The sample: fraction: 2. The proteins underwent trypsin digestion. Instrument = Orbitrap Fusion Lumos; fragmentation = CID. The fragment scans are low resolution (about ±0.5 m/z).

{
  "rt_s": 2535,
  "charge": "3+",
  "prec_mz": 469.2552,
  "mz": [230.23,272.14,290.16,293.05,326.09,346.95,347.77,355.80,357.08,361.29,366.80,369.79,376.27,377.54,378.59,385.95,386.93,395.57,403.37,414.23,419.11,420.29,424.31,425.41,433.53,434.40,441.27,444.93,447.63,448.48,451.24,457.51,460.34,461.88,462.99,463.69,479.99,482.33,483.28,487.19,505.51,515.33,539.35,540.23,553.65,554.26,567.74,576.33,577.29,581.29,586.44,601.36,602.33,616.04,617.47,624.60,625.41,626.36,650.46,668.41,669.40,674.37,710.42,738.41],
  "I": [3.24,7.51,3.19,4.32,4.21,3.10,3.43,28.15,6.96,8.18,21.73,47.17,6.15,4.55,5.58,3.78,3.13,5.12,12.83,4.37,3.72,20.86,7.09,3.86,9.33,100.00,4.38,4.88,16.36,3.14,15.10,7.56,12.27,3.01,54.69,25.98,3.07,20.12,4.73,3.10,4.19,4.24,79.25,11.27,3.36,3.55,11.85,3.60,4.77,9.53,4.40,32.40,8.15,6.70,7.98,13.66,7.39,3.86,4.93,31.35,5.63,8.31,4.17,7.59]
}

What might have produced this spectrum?
[TMT6plex]-WGQHEGPLPR
Certainty: 99%

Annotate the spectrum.
272.14 = y2, 482.33 = y4, 539.35 = y5, 668.41 = y6, 403.37 = y7²⁺, 601.36 = b3, 738.41 = b4, 369.79 = b4²⁺, 434.40 = b5²⁺, 462.99 = b6²⁺, 567.74 = b8²⁺, 483.28 = y4 isotope, 540.23 = y5 isotope, 602.33 = b3 isotope, 669.40 = y6 isotope

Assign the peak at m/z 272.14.
At m/z 272.14: y2, corresponding to the last 2 residues (PR), charge 1+.

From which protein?
PAN2-PAN3 deadenylation complex subunit PAN3 (PAN3, Q58A45), residues 597 to 606.

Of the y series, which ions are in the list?
y2, y4, y5, y6 and y7.

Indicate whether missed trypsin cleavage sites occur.
There are none.